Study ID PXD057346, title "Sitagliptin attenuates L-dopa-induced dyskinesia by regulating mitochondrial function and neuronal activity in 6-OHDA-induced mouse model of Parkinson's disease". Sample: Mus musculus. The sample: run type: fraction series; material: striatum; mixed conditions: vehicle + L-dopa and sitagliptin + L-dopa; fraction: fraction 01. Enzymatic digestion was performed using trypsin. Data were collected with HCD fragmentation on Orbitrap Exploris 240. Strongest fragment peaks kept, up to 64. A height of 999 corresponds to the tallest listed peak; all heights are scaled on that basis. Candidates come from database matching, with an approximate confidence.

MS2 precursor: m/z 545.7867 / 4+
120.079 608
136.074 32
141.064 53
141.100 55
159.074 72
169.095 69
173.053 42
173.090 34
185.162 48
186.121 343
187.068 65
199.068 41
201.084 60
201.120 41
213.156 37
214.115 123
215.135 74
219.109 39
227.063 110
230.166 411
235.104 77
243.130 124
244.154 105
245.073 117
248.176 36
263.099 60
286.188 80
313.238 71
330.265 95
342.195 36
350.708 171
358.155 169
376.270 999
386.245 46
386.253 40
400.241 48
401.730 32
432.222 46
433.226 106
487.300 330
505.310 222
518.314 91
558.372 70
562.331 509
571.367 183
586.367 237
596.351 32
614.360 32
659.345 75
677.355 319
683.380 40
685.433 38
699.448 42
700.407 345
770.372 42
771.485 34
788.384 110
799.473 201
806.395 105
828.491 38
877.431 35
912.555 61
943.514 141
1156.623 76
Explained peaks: y1 at 376.270, imm. F at 120.079, y3 at 562.331, whole tag at 230.166, b4 at 700.407, a2 at 186.121, y2-H2O at 487.300, y4 at 677.355, int VK(+229.16)E at 586.367, y2 at 505.310, b5 at 799.473, b3 at 571.367, b4^2+ at 350.708, int LED at 358.155, int LE at 243.130, b2 at 214.115, int ED at 245.073, int ED-H2O at 227.063, y5-H2O at 788.384, y2-H2O^2+ at 244.154, y5 at 806.395, b3^2+ at 286.188, int DF-CO at 235.104, b8 at 1156.623, y4-H2O at 659.345, int LE-CO at 215.135, int GE-CO at 159.074, int GE at 187.068, b6 at 912.555, int DF at 263.099, int AE at 201.084, int VL-CO at 185.162, b5^2+ at 400.241, int DG at 173.053, int K(+229.16)EVL at 699.448, b4-NH3 at 683.380, int FA at 219.109, int VK(+229.16)EV at 685.433, int VL at 213.156, b4-NH3^2+ at 342.195, y6 at 877.431, a5 at 771.485, int AE-CO at 173.090
Top hit: NVK(+229.16)EVLEDFAEDGEK(+229.16)
ID confidence: 99%
Not ruled out: nothing close
Modified residues: a TMT 6/10/11-plex tag on K3 and a TMT 6/10/11-plex tag on K15
Formula: C90[13C]8H156N20[15N]2O33
Precursor error: -10.9 ppm
Bonds covered: 12 of 14
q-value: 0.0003
Neutral mass: 2179.118 Da
Stretches of unproven order: N1-V2, E7-D8